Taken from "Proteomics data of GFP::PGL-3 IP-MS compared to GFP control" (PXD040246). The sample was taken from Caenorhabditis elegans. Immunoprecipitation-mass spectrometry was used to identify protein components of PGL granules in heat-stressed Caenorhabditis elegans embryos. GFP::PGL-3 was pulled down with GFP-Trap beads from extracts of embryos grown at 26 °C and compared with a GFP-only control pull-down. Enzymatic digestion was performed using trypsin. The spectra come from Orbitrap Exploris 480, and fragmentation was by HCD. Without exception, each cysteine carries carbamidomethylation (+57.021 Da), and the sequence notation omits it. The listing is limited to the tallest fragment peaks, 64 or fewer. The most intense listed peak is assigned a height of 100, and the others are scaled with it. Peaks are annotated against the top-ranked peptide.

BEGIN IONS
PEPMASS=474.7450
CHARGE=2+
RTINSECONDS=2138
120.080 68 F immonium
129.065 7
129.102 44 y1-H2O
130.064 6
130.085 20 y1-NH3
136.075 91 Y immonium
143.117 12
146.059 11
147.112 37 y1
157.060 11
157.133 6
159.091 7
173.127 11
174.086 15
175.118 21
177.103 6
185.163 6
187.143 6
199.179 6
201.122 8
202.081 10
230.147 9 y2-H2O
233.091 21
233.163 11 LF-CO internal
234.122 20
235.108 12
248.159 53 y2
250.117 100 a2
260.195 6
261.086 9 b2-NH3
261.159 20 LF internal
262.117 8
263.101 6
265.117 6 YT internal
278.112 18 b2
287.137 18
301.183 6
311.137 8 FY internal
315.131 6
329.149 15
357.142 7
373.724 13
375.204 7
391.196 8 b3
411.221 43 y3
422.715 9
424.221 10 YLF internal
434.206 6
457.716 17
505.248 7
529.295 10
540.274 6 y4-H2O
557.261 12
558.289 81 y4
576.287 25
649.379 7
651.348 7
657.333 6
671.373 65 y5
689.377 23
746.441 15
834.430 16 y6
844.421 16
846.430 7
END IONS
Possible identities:
1) NYLFYTK [almost certain, 99%]
PTMs: none | Molecular formula: C47H65N9O12 | Monoisotopic mass: 947.4753 Da | Explained intensity: 61% | Source protein: SH2 domain-containing protein (rde-2, Q19672) | Protein's organism: Caenorhabditis elegans